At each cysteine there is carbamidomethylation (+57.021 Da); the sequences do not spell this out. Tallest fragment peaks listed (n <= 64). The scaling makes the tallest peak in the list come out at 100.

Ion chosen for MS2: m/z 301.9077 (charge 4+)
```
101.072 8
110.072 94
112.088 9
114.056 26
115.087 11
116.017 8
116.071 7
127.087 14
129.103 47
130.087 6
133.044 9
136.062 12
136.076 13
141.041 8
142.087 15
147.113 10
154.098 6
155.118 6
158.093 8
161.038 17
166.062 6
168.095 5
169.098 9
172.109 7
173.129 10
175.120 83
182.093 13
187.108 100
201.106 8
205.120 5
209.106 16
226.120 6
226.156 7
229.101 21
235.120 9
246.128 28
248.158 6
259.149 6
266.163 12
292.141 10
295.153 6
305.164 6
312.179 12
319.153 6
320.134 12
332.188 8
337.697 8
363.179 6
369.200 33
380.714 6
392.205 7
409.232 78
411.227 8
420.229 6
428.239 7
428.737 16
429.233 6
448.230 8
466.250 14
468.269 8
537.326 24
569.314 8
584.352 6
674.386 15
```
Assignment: CIERDEVKR - 90%
Elemental formula: C48H85N17O17S | Calculated monoisotopic mass: 1203.6030 Da | Precursor mass error: -1.1 ppm | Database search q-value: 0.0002 | Measured neutral mass: 1203.602 Da | Order not fixed by the main ion series: C1-I2, E3-D5, E6-K8
Assigned peaks: {"imm(R-NH3)": 112.09, "a1": 133.04, "y1-NH3": 158.09, "y1": 175.12, "a2": 246.13, "y4^2+": 266.16, "y7^2+": 466.25}

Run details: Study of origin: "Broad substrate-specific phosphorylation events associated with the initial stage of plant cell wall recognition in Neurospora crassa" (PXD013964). The sample originates from Neurospora crassa. Proteins were proteolysed with trypsin. Which instrument? Q Exactive.